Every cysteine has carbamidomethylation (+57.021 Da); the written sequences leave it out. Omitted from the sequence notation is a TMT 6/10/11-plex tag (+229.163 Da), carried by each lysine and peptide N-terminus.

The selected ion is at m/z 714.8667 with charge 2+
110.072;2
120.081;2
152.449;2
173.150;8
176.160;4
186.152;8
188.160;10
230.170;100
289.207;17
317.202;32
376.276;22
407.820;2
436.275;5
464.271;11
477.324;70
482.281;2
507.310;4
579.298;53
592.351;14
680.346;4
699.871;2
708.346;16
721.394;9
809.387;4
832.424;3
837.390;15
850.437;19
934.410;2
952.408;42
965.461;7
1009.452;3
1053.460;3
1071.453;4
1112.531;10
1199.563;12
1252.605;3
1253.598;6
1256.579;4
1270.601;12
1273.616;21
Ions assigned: 376.276 (y1), 477.324 (y2), 592.351 (y3), 721.394 (y4), 850.437 (y5), 965.461 (y6), 1112.531 (y7), 317.202 (b1), 464.271 (b2), 579.298 (b3), 708.346 (b4), 837.390 (b5), 952.408 (b6), 1053.460 (b7), 832.424 (y5-H2O), 289.207 (a1), 436.275 (a2), 680.346 (a4), 809.387 (a5), 120.081 (F immonium), 230.170 (cleaved tag)
Sequence: SFDEEDTK (prob. 99%)
Modifications: only the fixed ones; Molecular formula: C56[13C]8H99N11[15N]2O23; Theoretical neutral mass: 1427.7186 Da; Precursor error: +0.2 ppm; Explained intensity: 81%; Backbone bonds with an ion: 7 of 7; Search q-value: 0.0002

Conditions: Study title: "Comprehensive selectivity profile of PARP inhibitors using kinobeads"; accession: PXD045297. The sample derives from Homo sapiens. Lysate mix (HEK293, K-562, placenta, HepG2) incubated with kinobeads and inhibitor dose series (30 uM start, 5-fold dilution); TMT labelled, no offline fractionation, Orbitrap LC-MS/MS. Conditions of this sample: material: lysate mix of HEK293, K-562, HepG2 cells and placenta; method: kinobeads pull-down, TMT labelled. Protease: trypsin.